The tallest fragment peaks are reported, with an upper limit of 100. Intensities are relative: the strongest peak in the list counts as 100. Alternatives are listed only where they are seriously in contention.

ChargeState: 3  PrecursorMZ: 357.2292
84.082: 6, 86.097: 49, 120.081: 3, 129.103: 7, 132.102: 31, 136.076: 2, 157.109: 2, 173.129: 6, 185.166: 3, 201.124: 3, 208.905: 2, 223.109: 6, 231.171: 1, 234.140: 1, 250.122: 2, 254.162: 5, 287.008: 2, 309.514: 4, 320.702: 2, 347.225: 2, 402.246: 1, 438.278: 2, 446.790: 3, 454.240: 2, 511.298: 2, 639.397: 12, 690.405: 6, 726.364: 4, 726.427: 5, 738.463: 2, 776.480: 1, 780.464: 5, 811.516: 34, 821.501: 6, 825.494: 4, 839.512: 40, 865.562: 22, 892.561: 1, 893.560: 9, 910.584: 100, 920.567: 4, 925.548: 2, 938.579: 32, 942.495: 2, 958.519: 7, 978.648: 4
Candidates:
1) RPKEKSLVL (confident)
Formula: C48H88N14O13; Mass error: +0.2 ppm; Bonds covered: 6 of 8; Protein match: Interferon regulatory factor 7 (IRF7, Q92985); Position in protein: 442-450; Protein's organism: Homo sapiens; Observed mass: 1068.666 Da; Order not shown by the fragments: R1-P2, K3-E4
Identified fragments:
Imm-K-NH3: 84.082
Imm-L/I: 86.097
y1: 132.102
SL-CO internal: 173.129
SL internal: 201.124
y2: 231.171
b2: 254.162
b4: 511.298
b5: 639.397
b6: 726.427
a7: 811.516
b7-H2O: 821.501
b7: 839.512
a8: 910.584
b8-H2O: 920.567
b8: 938.579

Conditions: Organism of origin: Homo sapiens. Which protease was used? None; the peptides were measured undigested. Instrument: Q Exactive HF.